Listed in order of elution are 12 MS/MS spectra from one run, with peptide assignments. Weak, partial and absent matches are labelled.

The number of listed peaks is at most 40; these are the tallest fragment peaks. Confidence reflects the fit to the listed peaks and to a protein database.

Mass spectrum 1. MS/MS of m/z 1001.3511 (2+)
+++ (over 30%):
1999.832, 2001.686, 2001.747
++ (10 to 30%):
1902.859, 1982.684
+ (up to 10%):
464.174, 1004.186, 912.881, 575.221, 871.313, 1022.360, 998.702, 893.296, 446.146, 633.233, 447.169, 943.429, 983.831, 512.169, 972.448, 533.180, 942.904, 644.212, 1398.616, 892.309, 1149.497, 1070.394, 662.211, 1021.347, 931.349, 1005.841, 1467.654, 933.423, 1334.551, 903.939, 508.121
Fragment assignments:
ion	m/z
parent+	2001.686
b4+	464.174
y3+	533.180
y4-H2O+	644.212
y6+	892.309
y4+	662.211
y7+	1021.347
Top hit: FNDSEGDDTEETEDY[+79.9663]R
Confidence: very likely, 90%
Modifications: phosphorylation on Y15
Precursor error: +4.0 ppm
Bonds covered: 5 of 15
Source protein: Bcl-2-associated transcription factor 1 (BCLAF1, Q9NYF8)
Taxon: Homo sapiens
Observed mass: 2000.688 Da
Residues whose order the peaks leave open: F1-S4, E5-T9, E11-T12, D14-R16

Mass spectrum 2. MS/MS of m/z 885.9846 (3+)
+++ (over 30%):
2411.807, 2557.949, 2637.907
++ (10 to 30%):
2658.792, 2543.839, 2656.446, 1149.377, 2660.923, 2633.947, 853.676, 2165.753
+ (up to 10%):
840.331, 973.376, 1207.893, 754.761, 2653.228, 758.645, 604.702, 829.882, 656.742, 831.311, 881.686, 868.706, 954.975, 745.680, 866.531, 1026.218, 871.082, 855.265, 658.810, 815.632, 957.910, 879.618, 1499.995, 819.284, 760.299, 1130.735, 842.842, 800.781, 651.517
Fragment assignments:
ion	m/z
y19+	2411.807
b18++	1149.377
b13-H2O++	800.781
Top hit: IMSC[+57.0215]S[+79.9663]PDTQC[+57.0215]SRDHS[+79.9663]MEDPDK
Confidence: long shot, 15%
Lower-ranked matches: IMSC[+57.0215]S[+79.9663]PDTQC[+57.0215]S[+79.9663]RDHSMEDPDK (long shot, 10%); IMS[+79.9663]C[+57.0215]S[+79.9663]PDTQC[+57.0215]SRDHSMEDPDK (long shot, 10%); IMS[+79.9663]C[+57.0215]SPDTQC[+57.0215]SRDHS[+79.9663]MEDPDK (long shot, 5%); none of these (toss-up, 60%)
Positional isomers that this scan does not fully resolve.
Observed mass: 2654.932 Da

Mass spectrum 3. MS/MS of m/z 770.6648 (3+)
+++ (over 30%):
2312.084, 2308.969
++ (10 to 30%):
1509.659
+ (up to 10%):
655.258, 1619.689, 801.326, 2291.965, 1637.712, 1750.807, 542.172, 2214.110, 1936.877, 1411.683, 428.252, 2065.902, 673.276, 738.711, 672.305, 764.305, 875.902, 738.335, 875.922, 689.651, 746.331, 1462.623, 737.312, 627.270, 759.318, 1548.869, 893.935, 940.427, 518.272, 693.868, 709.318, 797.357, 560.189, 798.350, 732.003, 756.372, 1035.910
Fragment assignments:
ion	m/z
y12+	1509.659
b6-H2O+	655.258
y13-H2O+	1619.689
b7+	801.326
y13+	1637.712
y14+	1750.807
b5-H2O+	542.172
y16+	1936.877
y12-H3PO4+	1411.683
y17+	2065.902
b6+	673.276
y14++	875.902
y12-H2O++	746.331
y15++	940.427
y6+	797.357
b5+	560.189
Top hit: EDEGEIQPENKEDS[+79.9663]IENVR
Confidence: very likely, 90%
Modifications: phosphorylation on S14
Precursor error: +1.3 ppm
Bonds covered: 7 of 18
Source protein: Shootin-1 (SHTN1, A0MZ66)
Taxon: Homo sapiens
Observed mass: 2308.973 Da
Residues whose order the peaks leave open: E1-D2, P8-D13, S14-R19

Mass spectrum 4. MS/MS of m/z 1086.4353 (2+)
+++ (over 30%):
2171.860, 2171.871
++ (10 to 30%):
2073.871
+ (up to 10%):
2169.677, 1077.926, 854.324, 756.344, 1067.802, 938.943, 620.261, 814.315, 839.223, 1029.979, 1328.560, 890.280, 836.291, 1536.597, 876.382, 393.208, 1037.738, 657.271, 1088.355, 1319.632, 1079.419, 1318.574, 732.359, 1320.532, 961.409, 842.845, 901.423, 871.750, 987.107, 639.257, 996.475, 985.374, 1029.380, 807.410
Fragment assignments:
ion	m/z
parent+	2171.860
parent-NH3++	1077.926
b7+	854.324
b7-H3PO4+	756.344
b7-H2O+	836.291
b13-NH3+	1536.597
b6-H3PO4+	657.271
y11+	1318.574
y6+	732.359
y8+	961.409
Top hit: TEDES[+79.9663]LVENNDNIDEEAR
Confidence: toss-up, 40%
Lower-ranked matches: T[+79.9663]EDESLVENNDNIDEEAR (long shot, 15%); none of these (toss-up, 45%)
Positional isomers that this scan does not fully resolve.
Observed mass: 2170.856 Da

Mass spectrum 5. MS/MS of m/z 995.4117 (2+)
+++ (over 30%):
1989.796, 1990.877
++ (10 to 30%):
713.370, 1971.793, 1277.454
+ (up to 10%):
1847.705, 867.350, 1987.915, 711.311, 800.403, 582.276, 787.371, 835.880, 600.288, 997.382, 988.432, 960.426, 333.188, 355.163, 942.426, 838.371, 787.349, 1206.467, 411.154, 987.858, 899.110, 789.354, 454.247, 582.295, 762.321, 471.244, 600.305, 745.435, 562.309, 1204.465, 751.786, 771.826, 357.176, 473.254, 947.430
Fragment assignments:
ion	m/z
b6+	713.370
y10+	1277.454
b7+	800.403
b5-H2O+	582.276
b5+	600.288
b8+	960.426
b8-H2O+	942.426
y7+	787.349
b4+	471.244
y12-NH3++	751.786
Top hit: EVLEEISC[+57.0215]Y[+79.9663]PENNDAK
Confidence: very likely, 90%
Modifications: carbamidomethylation on C8 and phosphorylation on Y9
Precursor error: +0.7 ppm
Bonds covered: 6 of 15
Source protein: Peripheral plasma membrane protein CASK (CASK, O14936)
Taxon: Homo sapiens
Observed mass: 1988.809 Da
Residues whose order the peaks leave open: E1-E4, P10-K16

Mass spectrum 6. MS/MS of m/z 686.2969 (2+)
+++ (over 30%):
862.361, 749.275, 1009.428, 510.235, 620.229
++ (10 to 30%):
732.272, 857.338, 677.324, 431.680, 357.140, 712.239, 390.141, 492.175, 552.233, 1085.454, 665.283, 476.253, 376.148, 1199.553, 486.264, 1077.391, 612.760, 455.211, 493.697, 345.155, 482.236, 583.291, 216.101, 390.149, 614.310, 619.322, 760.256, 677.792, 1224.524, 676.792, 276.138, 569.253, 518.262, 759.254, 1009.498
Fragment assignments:
ion	m/z
y6+	862.361
y5+	749.275
y7+	1009.428
b4+	510.235
y4+	620.229
y6++	431.680
y2+	390.141
internal SQFL	476.253
y9++	612.760
b3-H2O+	345.155
parent-NH3++	677.792
y9+	1224.524
y8++	569.253
internal QFLE	518.262
Top hit: FSQFLETEY[+79.9663]K
Confidence: near certain, 99%
Modifications: phosphorylation on Y9
Precursor error: -0.2 ppm
Bonds covered: 7 of 9
Source protein: Glycogen phosphorylase, liver form (PYGL, P06737)
Taxon: Homo sapiens
Observed mass: 1370.579 Da
Residues whose order the peaks leave open: T7-E8, Y9-K10

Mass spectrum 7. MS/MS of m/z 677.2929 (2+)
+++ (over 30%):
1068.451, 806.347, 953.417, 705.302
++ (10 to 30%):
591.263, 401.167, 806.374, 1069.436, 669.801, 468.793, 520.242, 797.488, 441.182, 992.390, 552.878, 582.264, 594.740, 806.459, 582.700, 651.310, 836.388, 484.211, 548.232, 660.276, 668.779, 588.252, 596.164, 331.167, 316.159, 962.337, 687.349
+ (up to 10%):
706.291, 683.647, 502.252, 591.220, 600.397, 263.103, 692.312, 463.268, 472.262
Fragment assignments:
ion	m/z
y8+	1068.451
y6+	806.347
y7+	953.417
y5+	705.302
y9++	591.263
b4+	401.167
a5+	520.242
y9-H2O++	582.264
b5+	548.232
parent-NH3++	668.779
internal FTY[+79.9663]V	591.220
internal DF	263.103
Top hit: GDLDFTY[+79.9663]VTSR
Confidence: near certain, 99%
Modifications: phosphorylation on Y7
Precursor error: +4.6 ppm
Bonds covered: 5 of 10
Source protein: Auxilin (DNAJC6, O75061)
Taxon: Homo sapiens
Observed mass: 1352.571 Da
Residues whose order the peaks leave open: G1-D2, Y7-R11

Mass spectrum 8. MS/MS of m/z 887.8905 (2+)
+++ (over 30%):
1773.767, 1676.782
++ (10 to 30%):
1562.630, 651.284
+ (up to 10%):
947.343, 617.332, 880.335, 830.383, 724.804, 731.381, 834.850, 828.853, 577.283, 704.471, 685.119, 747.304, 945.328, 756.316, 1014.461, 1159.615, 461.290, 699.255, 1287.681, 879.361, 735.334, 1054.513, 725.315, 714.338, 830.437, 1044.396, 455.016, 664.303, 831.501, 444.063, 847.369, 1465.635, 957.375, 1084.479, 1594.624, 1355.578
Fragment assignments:
ion	m/z
y12+	1562.630
b5+	617.332
b6+	731.381
y7+	945.328
parent-NH3++	879.361
b6-NH3+	714.338
b7+	830.437
y8+	1044.396
y7-H3PO4+	847.369
Top hit: VIFQENVSDENS[+79.9663]WK
Confidence: toss-up, 60%
Lower-ranked matches: VIFQENVS[+79.9663]DENSWK (long shot, 30%)
Positional isomers that this scan does not fully resolve.
Source protein: Nuclear factor of activated T-cells 5 (NFAT5, O94916)
Taxon: Homo sapiens
Observed mass: 1773.766 Da

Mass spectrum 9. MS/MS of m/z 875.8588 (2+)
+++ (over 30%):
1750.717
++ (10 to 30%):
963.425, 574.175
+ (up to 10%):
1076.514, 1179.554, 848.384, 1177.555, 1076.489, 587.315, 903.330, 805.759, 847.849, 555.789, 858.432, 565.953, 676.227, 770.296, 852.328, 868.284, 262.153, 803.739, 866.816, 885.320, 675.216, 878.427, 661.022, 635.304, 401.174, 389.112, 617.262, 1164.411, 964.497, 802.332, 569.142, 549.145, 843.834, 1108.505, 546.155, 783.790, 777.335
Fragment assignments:
ion	m/z
parent+	1750.717
y8+	963.425
b4+	574.175
y9+	1076.514
y7+	848.384
y10+	1177.555
y5+	587.315
b7+	903.330
b6-H2O+	770.296
y2+	262.153
b7-H2O+	885.320
b5+	675.216
b9+	1164.411
Top hit: GSY[+79.9663]WTIDTC[+57.0215]PDISR
Confidence: very likely, 90%
Modifications: phosphorylation on Y3 and carbamidomethylation on C9
Precursor error: -2.2 ppm
Bonds covered: 6 of 13
Source protein: Forkhead box protein J2 (FOXJ2, Q9P0K8)
Taxon: Homo sapiens
Observed mass: 1749.703 Da
Residues whose order the peaks leave open: G1-W4, T8-C9, P10-I12, S13-R14

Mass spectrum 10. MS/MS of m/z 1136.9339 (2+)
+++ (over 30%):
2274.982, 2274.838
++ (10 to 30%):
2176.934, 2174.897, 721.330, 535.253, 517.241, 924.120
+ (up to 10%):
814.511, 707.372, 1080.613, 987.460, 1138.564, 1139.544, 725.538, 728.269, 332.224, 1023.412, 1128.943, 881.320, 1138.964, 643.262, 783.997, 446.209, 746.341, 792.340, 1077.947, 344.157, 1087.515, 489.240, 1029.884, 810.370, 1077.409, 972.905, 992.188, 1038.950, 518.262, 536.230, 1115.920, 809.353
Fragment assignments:
ion	m/z
b6+	721.330
b5+	535.253
b5-H2O+	517.241
b4-H2O+	446.209
y6-H2O+	792.340
y6+	810.370
y4+	518.262
Top hit: NTFTAWSDEES[+79.9663]DYEIDDR
Confidence: toss-up, 50%
Lower-ranked matches: NTFTAWS[+79.9663]DEESDYEIDDR (long shot, 5%); none of these (toss-up, 45%)
Positional isomers that this scan does not fully resolve.
Observed mass: 2271.853 Da

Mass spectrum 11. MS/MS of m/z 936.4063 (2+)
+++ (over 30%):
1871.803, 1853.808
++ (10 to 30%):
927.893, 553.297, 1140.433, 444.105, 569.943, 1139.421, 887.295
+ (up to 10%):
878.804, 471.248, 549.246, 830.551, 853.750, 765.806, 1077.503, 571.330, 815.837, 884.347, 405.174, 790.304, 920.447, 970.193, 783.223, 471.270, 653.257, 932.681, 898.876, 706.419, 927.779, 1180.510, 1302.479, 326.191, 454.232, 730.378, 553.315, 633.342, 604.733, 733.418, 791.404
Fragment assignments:
ion	m/z
parent+	1871.803
parent-NH3++	927.893
b5-NH3+	553.297
y8+ iso1	1140.433
y8+	1139.421
b4+	471.248
y12++	815.837
b8-NH3+	920.447
b9+	1180.510
y9+	1302.479
b4-NH3+	454.232
Top hit: QITQVYGFY[+79.9663]DEC[+57.0215]LR
Confidence: very likely, 90%
Modifications: phosphorylation on Y9 and carbamidomethylation on C12
Precursor error: +1.0 ppm
Bonds covered: 5 of 13
Observed mass: 1870.798 Da
Residues whose order the peaks leave open: Q1-I2, T3-Q4, G7-Y9, D10-R14

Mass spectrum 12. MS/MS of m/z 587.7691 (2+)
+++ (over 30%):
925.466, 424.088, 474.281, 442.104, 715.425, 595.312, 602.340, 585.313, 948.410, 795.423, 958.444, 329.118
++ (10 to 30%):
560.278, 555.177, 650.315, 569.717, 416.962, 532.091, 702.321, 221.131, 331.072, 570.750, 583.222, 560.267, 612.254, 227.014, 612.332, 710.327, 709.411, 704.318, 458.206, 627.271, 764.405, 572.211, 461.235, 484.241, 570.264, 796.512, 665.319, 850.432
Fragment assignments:
ion	m/z
y3+	474.281
b3-H2O+	442.104
y5+	715.425
y4+	602.340
y4-NH3+	585.313
y6+	958.444
b4-H2O+	555.177
internal SY[+79.9663]LQ	572.211
Top hit: ESY[+79.9663]LQWLR
Confidence: very likely, 90%
Lower-ranked matches: ES[+79.9663]YLQWLR (long shot, 10%)
Positional isomers that this scan does not fully resolve.
Modifications: phosphorylation on Y3
Precursor error: +1.4 ppm
Bonds covered: 4 of 7
Source protein: OTU domain-containing protein 5 (OTUD5, Q96G74)
Taxon: Homo sapiens
Observed mass: 1173.524 Da
Residues whose order the peaks leave open: E1-S2, W6-R8

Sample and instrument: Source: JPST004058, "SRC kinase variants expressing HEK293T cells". The origin of the sample is Homo sapiens. Experimental condition: strain: HEK293T; material: cell lysate; extract: TiO2 phosphopeptide enrichment. Proteolytic enzyme: trypsin.